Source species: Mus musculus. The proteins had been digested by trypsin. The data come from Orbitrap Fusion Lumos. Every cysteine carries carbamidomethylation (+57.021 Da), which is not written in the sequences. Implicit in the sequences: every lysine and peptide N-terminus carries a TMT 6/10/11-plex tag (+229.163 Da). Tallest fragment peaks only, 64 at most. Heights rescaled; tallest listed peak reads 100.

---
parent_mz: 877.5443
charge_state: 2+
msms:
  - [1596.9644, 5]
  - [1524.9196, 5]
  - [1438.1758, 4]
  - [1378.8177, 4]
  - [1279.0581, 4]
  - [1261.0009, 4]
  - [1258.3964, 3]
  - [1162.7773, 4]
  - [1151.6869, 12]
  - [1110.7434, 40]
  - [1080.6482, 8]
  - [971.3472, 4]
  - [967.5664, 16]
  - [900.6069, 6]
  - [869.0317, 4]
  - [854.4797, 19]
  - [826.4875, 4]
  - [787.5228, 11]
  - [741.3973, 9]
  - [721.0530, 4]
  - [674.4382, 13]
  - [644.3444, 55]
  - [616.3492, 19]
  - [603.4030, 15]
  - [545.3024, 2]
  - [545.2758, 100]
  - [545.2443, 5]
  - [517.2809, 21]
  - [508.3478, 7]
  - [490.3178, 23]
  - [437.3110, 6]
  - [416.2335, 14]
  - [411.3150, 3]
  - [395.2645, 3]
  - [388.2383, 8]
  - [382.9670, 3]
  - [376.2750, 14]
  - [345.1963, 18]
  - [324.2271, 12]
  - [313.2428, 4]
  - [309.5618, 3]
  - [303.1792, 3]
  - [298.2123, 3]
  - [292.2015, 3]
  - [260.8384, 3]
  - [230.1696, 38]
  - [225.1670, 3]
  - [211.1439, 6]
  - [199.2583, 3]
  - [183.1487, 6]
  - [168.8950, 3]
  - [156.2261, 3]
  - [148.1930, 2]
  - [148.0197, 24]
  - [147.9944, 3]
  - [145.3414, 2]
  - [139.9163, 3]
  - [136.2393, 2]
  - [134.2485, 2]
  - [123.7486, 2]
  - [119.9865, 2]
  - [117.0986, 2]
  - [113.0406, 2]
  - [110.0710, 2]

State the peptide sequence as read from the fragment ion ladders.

The precursor at m/z 877.5443, charge 2+, has a neutral mass of 1753.074 Da.

y ladder (C-terminus first), start = water + proton (19.018):
y1 376.2750: +357.2572 = K(+229.16)
y2 490.3178: +114.0428 = N
y3 603.4030: +113.0852 = L/I
y4 674.4382: +71.0352 = A
y5 787.5228: +113.0846 = L/I
y6 900.6069: +113.0841 = L/I
y8 1110.7434: +210.1365 = tentatively L/I + P, order unknown
Remainder from the last y ion to MH+: 643.34 = a gap, left open

b series from the N-terminal end, starting value H+ (1.007):
b1 345.1963: +344.1890 = D with the terminal +229.16
b2 416.2335: +71.0372 = A
b3 545.2758: +129.0423 = E
b4 644.3444: +99.0686 = V
b5 741.3973: +97.0529 = P
b6 854.4797: +113.0824 = L/I
b7 967.5664: +113.0867 = L/I
b8 1080.6482: +113.0818 = L/I
b9 1151.6869: +71.0387 = A
b11 1378.8177: +227.1308 = tentatively A + R, or L/I + N, or Q + V, order unknown
From the last b ion up to MH+ less water: 357.25 = K(+229.16)

Peptide matched to the spectrum: DAEVPIILAINK, computed mass 1753.076 Da. The steps do not tell L from I, so the letters chosen there are not shown by the ladders.

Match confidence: near certain
Assigned peaks: b3 (545.2758) | b4 (644.3444) | y8 (1110.7434) | cleaved tag (230.1696) | y2 (490.3178) | a3 (517.2809) | b6 (854.4797) | a4 (616.3492) | b1 (345.1963) | b7 (967.5664) | y3 (603.4030) | y1 (376.2750) | b2 (416.2335) | y4 (674.4382) | int PII (324.2271) | b9 (1151.6869) | y5 (787.5228) | b5 (741.3973) | a2 (388.2383) | b8 (1080.6482) | int PIILA (508.3478) | int PI (211.1439) | int PIIL (437.3110) | y6 (900.6069) | int PI-CO (183.1487) | prec-NH3(2+) (869.0317) | a6 (826.4875) | b11 (1378.8177) | int ILA (298.2123)